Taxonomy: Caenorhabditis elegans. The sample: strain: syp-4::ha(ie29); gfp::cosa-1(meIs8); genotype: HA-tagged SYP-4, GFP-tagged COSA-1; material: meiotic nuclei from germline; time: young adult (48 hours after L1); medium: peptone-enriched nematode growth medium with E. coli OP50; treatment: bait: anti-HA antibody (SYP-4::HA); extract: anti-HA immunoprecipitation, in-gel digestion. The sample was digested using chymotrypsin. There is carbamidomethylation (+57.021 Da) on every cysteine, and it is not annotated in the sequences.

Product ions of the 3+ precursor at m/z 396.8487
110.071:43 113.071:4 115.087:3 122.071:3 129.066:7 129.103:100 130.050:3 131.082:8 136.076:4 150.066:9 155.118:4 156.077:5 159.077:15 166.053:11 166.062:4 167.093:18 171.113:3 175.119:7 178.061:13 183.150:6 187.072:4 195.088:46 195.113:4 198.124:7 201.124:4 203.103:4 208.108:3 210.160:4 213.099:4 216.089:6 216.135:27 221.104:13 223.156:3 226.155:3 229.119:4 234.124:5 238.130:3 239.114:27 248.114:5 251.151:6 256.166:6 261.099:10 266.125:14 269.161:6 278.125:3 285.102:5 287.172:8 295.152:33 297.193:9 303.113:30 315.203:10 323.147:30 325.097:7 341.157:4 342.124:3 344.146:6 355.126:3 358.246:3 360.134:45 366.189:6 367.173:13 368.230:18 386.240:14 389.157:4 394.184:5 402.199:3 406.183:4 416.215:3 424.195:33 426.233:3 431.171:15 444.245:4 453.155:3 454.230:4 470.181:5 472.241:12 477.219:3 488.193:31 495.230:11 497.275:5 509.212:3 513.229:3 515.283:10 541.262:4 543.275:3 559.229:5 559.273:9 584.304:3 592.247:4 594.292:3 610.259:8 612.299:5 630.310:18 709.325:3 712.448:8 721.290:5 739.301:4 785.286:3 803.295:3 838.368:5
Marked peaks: y3 at 360.134, imm H at 110.071, y5-CH4SO at 424.195, y5 at 488.193, y2 at 303.113, int GAGH at 323.147, y2-CH4SO at 239.114, b6 at 630.310, b4-H2O at 368.230, y4 at 431.171, b2 at 159.077, int AGH at 266.125, b4 at 386.240, y4-CH4SO at 367.173, int KVED at 472.241, y1 at 166.053, y6-CH4SO at 495.230, b5 at 515.283, int SKV at 315.203, int SKV-H2O at 297.193, b3 at 287.172, a2 at 131.082, y7-CH4SO at 610.259, b3-H2O at 269.161, y4(2+) at 216.089, int VED at 344.146, y2-H2O at 285.102, y6 at 559.229, b6-H2O at 612.299, y9-CH4SO at 838.368, b5-H2O at 497.275, y8-CH4SO at 739.301, int SKVE at 444.245, a4 at 358.246, y3-H2O at 342.124, y8 at 803.295, y8-H2O at 785.286
Likeliest peptide: ASKVEDAGAGHM(ox), very high, 99%
Molecular formula: C47H77N15O19S | Theoretical neutral mass: 1187.5241 Da | Backbone bonds with an ion: 10 of 11 | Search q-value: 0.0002 | Species: Caenorhabditis elegans | Measured neutral mass: 1187.524 Da | Cleavage: one end was not made by the enzyme